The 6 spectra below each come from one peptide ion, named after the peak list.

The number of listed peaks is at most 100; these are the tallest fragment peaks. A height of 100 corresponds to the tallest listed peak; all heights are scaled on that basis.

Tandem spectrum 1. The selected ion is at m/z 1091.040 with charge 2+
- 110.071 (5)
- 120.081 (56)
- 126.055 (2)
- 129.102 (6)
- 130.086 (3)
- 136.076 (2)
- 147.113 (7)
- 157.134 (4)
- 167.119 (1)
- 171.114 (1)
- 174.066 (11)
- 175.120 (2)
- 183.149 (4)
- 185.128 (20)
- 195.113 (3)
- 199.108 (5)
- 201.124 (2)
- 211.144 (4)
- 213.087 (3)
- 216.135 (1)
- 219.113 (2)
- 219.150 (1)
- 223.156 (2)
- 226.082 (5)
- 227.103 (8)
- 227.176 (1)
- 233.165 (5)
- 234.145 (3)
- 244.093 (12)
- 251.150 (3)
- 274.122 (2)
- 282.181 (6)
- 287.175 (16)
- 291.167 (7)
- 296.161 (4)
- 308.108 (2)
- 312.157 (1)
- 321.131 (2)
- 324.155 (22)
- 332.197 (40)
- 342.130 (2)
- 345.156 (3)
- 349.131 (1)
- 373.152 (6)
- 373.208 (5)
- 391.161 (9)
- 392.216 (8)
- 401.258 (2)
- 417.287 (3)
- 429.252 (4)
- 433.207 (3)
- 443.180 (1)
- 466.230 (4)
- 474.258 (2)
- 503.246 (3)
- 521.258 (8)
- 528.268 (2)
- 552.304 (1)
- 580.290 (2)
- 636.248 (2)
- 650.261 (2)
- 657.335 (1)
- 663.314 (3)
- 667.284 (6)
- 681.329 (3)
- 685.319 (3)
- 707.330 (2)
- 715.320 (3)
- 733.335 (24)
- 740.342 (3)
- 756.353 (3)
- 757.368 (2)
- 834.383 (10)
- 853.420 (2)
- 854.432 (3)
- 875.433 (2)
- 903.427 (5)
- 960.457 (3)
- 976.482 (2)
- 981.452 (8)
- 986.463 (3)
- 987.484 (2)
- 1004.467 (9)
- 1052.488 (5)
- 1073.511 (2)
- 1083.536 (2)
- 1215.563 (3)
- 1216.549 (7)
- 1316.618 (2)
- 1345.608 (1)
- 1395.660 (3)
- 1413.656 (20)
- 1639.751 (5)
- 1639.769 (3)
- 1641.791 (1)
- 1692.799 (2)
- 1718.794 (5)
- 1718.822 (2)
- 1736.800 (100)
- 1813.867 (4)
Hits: {"LAFLPPEPTYAFTPDETGSK": 0.99}
Modified residues: none
Share of listed intensity explained: 67%
Marked peaks:
120.08 → imm(F)
129.10 → y1-H2O
130.09 → y1-NH3
136.08 → imm(Y)
147.11 → y1
157.13 → a2
167.12 → b2-H2O
171.11 → internal PT-CO
183.15 → internal LP-CO
185.13 → b2
195.11 → internal PP
199.11 → internal PT
211.14 → internal LP
213.09 → internal PD
216.14 → y2-H2O
219.11 → internal AF
227.10 → internal PE
234.15 → y2
291.17 → y3
324.16 → internal PPE
332.20 → b3
342.13 → internal PDE
392.22 → y4
429.25 → internal AFLP
433.21 → internal PTYA
443.18 → internal TPDE
503.25 → y5-H2O
521.26 → y5
681.33 → internal PTYAFT
685.32 → internal PPEPTY
707.33 → y13^2
715.32 → y7-H2O
733.34 → y7
834.38 → y8
981.45 → y9
1052.49 → y10
1215.56 → y11
1413.66 → y13
1639.75 → y15
1718.79 → y16-H2O
1736.80 → y16

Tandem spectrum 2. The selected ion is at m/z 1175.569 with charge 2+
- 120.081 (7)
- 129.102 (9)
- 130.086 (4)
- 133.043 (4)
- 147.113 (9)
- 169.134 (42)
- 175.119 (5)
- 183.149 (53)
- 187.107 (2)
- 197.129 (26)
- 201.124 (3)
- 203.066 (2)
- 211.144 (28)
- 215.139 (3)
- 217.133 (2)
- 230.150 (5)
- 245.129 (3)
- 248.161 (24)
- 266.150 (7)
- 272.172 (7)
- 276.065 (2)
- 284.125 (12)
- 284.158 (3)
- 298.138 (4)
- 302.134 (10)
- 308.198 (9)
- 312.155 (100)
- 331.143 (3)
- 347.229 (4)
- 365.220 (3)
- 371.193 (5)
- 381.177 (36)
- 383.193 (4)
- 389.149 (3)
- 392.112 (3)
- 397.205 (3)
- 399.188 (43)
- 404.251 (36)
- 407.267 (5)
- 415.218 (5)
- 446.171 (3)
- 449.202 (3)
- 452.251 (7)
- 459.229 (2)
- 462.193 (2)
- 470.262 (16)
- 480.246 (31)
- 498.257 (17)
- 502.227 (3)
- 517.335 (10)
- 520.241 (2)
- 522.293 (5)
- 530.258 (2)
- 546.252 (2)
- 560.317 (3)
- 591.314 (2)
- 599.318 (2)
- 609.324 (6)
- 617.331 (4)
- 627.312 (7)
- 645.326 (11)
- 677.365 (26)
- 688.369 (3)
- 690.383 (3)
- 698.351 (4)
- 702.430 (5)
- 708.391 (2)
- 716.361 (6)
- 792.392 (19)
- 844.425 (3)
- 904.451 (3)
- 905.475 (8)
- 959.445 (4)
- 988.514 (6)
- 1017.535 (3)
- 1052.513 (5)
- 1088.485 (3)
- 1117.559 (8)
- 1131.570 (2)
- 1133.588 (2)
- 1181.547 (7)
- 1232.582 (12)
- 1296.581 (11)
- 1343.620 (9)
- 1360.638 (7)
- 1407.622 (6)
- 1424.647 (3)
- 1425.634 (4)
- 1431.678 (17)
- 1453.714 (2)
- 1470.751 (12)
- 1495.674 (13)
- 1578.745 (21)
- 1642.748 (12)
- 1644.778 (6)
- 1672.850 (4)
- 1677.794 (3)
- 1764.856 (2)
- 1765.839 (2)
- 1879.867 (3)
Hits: {"PIPVDSVFAQDEM(ox)IDC(cam)IGVTK": 0.90}
Modified residues: oxidation on M13 and carbamidomethylation on C16
Share of listed intensity explained: 65%
Marked peaks:
120.08 → imm(F)
129.10 → y1-H2O
130.09 → y1-NH3
133.04 → imm(C(cam))
147.11 → y1
183.15 → a2
211.14 → b2
230.15 → y2-H2O
248.16 → y2
284.13 → internal VDS-H2O
302.13 → internal VDS
308.20 → b3
312.16 → internal PVD
331.14 → internal C(cam)IG
347.23 → y3
389.15 → internal IDC(cam)
392.11 → internal DEM(ox)
399.19 → internal PVDS
404.25 → y4
407.27 → b4
446.17 → internal DC(cam)IG
449.20 → internal DSVF
498.26 → internal PVDSV
517.34 → y5
522.29 → b5
591.31 → b6-H2O
609.32 → b6
645.33 → internal PVDSVF
677.37 → y6
690.38 → b7-H2O
708.39 → b7
792.39 → y7
905.48 → y8
988.51 → y9-CH4SO
1052.51 → y9
1117.56 → y10-CH4SO
1181.55 → y10
1232.58 → y11-CH4SO
1296.58 → y11
1360.64 → y12-CH4SO
1407.62 → y12-NH3
1424.65 → y12
1431.68 → y13-CH4SO
1495.67 → y13
1578.75 → y14-CH4SO
1642.75 → y14
1764.86 → y16-CH4SO
1879.87 → y17-CH4SO

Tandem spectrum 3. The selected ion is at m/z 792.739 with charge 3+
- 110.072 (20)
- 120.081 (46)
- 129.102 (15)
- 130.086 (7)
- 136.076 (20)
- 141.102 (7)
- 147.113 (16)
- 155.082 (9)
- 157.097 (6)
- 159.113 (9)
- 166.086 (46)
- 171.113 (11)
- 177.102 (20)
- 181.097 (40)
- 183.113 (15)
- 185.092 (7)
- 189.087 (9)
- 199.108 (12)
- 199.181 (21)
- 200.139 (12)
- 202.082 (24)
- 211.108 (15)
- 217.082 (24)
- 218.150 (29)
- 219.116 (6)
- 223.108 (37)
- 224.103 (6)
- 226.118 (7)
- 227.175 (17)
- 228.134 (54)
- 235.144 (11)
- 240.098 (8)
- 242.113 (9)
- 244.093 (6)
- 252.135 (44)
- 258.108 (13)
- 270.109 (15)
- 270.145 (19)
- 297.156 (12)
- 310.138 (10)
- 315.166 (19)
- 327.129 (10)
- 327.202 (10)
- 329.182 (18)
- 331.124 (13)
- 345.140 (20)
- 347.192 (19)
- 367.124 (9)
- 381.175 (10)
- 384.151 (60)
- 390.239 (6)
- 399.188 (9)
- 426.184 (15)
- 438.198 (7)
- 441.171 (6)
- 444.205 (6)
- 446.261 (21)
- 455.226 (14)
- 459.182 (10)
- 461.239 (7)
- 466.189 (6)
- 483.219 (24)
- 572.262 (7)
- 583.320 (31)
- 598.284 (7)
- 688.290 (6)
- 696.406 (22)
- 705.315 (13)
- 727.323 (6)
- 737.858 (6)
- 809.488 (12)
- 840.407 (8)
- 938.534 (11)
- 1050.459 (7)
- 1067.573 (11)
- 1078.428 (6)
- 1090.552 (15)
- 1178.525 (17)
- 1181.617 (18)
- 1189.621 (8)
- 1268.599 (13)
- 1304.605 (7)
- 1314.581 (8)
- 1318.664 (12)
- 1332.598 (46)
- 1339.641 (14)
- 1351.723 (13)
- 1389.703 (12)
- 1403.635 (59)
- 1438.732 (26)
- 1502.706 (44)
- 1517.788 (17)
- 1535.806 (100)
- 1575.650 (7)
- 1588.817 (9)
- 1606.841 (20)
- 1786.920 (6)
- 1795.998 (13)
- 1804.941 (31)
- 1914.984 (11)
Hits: {"INSEQPTAPSGLNEEILHVEAK": 0.99}
Modified residues: none
Share of listed intensity explained: 41%
Marked peaks:
110.07 → imm(H)
129.10 → y1-H2O
130.09 → y1-NH3
147.11 → y1
200.14 → a2
211.11 → b2-NH3
218.15 → y2
224.10 → internal PSG-H2O
228.13 → b2
242.11 → internal PSG
252.14 → internal PTA-H2O
270.15 → internal PTA
297.16 → b3-H2O
315.17 → b3
327.13 → internal SEQ-H2O
329.18 → y3-H2O
331.12 → internal NSE
345.14 → internal SEQ
347.19 → y3
444.21 → b4
446.26 → y4
459.18 → internal NSEQ
572.26 → b5
583.32 → y5
598.28 → internal PSGLNE
696.41 → y6
809.49 → y7
938.53 → y8
1067.57 → y9
1181.62 → y10
1351.72 → y12
1517.79 → y14-H2O
1535.81 → y14
1606.84 → y15
1786.92 → y17-H2O
1804.94 → y17
1914.98 → y18-H2O

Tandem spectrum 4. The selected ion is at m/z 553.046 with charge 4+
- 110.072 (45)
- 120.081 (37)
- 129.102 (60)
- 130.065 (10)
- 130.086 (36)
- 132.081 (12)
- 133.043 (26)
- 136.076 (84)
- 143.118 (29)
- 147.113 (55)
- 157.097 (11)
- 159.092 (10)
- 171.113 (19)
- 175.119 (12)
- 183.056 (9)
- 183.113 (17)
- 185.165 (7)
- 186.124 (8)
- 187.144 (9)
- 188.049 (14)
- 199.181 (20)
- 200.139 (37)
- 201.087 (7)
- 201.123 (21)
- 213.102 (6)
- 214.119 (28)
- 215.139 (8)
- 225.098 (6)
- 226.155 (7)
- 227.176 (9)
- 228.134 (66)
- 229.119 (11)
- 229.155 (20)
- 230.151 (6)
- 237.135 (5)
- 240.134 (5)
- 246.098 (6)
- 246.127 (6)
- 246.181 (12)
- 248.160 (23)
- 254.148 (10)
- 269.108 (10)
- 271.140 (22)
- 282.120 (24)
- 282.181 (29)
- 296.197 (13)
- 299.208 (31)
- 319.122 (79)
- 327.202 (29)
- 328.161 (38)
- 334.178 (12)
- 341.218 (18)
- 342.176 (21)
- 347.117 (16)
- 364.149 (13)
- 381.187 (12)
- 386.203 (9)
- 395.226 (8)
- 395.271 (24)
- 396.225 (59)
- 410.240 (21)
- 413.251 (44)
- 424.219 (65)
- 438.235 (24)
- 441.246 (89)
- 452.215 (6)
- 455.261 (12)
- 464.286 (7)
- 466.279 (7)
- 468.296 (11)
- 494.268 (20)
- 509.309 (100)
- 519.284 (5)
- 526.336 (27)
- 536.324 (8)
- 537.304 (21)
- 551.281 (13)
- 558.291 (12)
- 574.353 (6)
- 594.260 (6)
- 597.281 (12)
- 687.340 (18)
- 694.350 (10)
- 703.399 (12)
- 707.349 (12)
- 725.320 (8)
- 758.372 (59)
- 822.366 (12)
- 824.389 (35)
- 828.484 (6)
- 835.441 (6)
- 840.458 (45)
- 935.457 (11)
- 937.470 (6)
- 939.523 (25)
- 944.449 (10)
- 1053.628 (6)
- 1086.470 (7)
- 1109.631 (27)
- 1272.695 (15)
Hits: {"VGSHITGGDLYGIVHENTLVK": 0.99}
Modified residues: none
Share of listed intensity explained: 27%
Marked peaks:
110.07 → imm(H)
129.10 → a2
130.09 → y1-NH3
136.08 → imm(Y)
147.11 → y1
157.10 → b2
229.16 → y2-NH3
246.18 → y2
282.12 → internal GSH
334.18 → internal LYG
381.19 → b4
466.28 → a5
494.27 → b5
574.35 → y5
703.40 → y6
824.39 → b9
840.46 → y7
937.47 → b10
939.52 → y8
1109.63 → y10
1272.70 → y11

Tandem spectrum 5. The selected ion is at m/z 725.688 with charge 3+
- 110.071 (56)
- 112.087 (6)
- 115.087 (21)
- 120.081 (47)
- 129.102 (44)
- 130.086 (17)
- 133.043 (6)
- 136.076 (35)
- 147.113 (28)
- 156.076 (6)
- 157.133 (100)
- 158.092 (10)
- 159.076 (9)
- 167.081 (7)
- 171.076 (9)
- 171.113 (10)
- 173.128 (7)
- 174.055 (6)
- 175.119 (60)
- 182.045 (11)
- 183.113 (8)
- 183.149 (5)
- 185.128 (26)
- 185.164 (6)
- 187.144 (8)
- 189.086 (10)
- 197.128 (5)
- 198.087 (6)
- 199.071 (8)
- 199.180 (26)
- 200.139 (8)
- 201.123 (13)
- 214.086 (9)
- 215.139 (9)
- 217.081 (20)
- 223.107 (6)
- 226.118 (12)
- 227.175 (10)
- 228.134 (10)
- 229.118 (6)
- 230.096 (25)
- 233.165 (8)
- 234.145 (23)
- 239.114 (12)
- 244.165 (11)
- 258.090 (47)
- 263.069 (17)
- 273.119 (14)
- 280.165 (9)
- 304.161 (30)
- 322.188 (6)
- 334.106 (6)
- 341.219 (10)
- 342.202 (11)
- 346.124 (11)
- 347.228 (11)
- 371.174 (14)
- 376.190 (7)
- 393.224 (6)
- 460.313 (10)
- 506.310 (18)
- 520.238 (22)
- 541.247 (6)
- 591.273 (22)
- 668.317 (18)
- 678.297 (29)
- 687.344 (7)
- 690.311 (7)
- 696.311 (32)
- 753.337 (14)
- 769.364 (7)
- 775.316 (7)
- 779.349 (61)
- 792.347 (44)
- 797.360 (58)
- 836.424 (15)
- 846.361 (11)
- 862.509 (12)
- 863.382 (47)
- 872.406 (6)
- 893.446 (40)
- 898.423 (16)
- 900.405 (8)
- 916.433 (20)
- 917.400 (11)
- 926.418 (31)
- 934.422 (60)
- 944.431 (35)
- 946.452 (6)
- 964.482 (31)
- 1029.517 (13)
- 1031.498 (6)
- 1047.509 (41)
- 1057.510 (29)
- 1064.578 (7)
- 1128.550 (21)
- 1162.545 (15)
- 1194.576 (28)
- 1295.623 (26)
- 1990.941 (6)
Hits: {"ALPC(cam)LSTHTFLAANSASEER": 0.99}
Modified residues: carbamidomethylation on C4
Share of listed intensity explained: 40%
Marked peaks:
110.07 → imm(H)
112.09 → imm(R-NH3)
120.08 → imm(F)
133.04 → imm(C(cam))
157.13 → a2
158.09 → y1-NH3
175.12 → y1
185.13 → b2
273.12 → internal ANS
304.16 → y2
346.12 → internal SEE
371.17 → internal LPC(cam)
520.24 → y4
591.27 → y5
696.31 → internal PC(cam)LSTH
775.32 → y7-NH3
792.35 → y7
846.36 → y8-NH3
863.38 → y8
917.40 → y9-NH3
934.42 → y9
1047.51 → y10
1128.55 → b10
1194.58 → y11
1295.62 → y12
1990.94 → y18

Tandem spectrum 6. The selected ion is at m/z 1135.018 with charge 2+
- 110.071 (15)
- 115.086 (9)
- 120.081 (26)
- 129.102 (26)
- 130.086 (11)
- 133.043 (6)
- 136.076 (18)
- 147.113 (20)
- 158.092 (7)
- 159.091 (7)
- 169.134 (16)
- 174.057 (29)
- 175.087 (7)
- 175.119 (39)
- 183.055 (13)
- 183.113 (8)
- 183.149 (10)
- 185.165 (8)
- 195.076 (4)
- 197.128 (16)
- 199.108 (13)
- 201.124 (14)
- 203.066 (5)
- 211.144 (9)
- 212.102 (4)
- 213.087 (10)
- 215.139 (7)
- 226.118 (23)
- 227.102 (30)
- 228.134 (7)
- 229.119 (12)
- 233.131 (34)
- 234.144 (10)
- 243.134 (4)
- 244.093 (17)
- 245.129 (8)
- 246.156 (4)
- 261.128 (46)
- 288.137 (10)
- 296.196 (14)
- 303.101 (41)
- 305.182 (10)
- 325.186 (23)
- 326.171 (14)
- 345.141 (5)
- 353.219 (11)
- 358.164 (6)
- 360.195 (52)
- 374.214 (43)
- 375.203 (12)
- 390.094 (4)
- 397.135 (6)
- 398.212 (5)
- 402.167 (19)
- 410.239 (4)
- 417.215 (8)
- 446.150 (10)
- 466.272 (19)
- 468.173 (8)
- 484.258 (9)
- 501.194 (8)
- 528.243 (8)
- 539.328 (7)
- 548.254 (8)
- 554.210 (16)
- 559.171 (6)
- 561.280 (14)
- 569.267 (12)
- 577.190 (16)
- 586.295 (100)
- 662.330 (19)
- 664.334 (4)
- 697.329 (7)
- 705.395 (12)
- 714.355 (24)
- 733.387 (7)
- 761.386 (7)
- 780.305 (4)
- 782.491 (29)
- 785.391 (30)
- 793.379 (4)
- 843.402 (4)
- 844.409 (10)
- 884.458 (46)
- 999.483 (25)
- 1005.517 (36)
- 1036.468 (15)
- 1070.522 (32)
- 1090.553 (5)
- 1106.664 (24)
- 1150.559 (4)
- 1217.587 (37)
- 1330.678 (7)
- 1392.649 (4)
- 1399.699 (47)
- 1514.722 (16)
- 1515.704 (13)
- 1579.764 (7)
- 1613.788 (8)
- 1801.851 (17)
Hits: {"SDENMIESTLINEEMDIASK": 0.90}
Modified residues: none
Share of listed intensity explained: 9%
Marked peaks:
129.10 → y1-H2O
130.09 → y1-NH3
147.11 → y1
203.07 → b2
234.14 → y2
305.18 → y3
446.15 → b4
559.17 → b5-H2O
577.19 → b5
664.33 → y6
793.38 → y7
1036.47 → y9
1579.76 → y14

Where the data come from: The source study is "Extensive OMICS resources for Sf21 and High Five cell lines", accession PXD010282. Species listed for the study: Spodoptera frugiperda and Trichoplusia ni. The protease here was trypsin. Fragment peaks have been charge-reduced to 1+ wherever their charge could be determined.